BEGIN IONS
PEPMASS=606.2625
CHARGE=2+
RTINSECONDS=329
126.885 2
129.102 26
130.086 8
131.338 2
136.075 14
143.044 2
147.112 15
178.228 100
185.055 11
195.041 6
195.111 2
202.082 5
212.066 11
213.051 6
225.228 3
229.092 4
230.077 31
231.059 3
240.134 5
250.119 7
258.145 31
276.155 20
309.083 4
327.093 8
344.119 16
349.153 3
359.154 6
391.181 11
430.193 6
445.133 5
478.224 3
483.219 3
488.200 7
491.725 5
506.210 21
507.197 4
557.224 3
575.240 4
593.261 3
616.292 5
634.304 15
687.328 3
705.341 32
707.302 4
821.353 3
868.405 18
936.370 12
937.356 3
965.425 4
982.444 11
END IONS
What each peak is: {"705.341": "y6", "230.077": "b2", "258.145": "y2-H2O", "129.102": "y1-H2O", "506.210": "y4", "276.155": "y2", "868.405": "y7", "344.119": "b3", "147.112": "y1", "634.304": "y5", "136.075": "Y immonium", "936.370": "b8", "982.444": "y8", "391.181": "y3", "212.066": "b2-H2O", "130.086": "y1-NH3", "327.093": "b3-NH3", "488.200": "y4-H2O", "359.154": "int. KDD", "213.051": "b2-NH3", "430.193": "int. AKDD", "202.082": "a2", "616.292": "y5-H2O", "491.725": "y8^2", "229.092": "int. NN", "965.425": "y8-NH3", "687.328": "y6-H2O", "349.153": "int. NYA", "231.059": "int. DD"}
Interpretation: DNNYAKDDEK (high)
PTMs: none
Monoisotopic mass: 1210.5102 Da
Share of listed intensity explained: 67%
Cleavages seen: 8 of 9
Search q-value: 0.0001

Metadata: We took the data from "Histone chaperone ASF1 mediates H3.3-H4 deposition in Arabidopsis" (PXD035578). The sample was sourced from Arabidopsis thaliana. The sample: strain: Col-0; method: IP-MS, 140 min gradient, Orbitrap. The sample was digested using trypsin. Ions fragmented via HCD.